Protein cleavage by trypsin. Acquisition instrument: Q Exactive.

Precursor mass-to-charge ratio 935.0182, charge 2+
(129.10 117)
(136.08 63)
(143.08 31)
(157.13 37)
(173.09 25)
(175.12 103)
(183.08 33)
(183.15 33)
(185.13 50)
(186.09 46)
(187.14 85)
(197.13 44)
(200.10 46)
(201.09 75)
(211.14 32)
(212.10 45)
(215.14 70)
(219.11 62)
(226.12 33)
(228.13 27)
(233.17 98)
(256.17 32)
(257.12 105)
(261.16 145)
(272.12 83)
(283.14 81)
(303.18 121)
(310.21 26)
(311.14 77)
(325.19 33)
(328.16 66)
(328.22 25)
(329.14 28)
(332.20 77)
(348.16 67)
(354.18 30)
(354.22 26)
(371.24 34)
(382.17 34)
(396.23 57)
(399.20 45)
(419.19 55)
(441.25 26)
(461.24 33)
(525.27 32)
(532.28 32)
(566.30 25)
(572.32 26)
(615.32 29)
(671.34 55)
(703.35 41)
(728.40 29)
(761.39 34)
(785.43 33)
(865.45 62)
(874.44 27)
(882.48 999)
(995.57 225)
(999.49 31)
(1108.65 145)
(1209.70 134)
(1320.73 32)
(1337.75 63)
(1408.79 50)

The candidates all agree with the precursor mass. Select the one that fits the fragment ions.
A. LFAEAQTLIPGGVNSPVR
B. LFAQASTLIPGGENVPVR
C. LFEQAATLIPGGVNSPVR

Final answer: A, LFAEAQTLIPGGVNSPVR. Matched b and y fragment ions: 16 for A, 4 for B and 11 for C.

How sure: 99%
Peak identities: {"882.48": "y9", "995.57": "y10", "1108.65": "y11", "261.16": "b2", "1209.70": "y12", "175.12": "y1", "233.17": "a2", "187.14": "internal TL-CO", "272.12": "internal AEA", "332.20": "b3", "311.14": "internal EAQ-H2O", "201.09": "internal AE", "215.14": "internal TL", "348.16": "internal FAE", "328.16": "internal GGVN", "1337.75": "y13", "865.45": "y9-NH3", "219.11": "internal FA", "419.19": "internal FAEA", "1408.79": "y14", "200.10": "internal AQ", "212.10": "internal PGG", "197.13": "internal PV", "761.39": "b7", "371.24": "y3", "183.08": "internal AE-H2O", "785.43": "y8", "461.24": "b4", "183.15": "internal IP-CO", "325.19": "internal IPGG", "211.14": "internal IP", "1320.73": "y13-NH3", "532.28": "b5", "728.40": "y7", "329.14": "internal EAQ", "572.32": "y5", "310.21": "internal TLI-H2O", "354.22": "y3-NH3", "441.25": "y4-NH3", "328.22": "internal TLI", "173.09": "internal AE-CO"}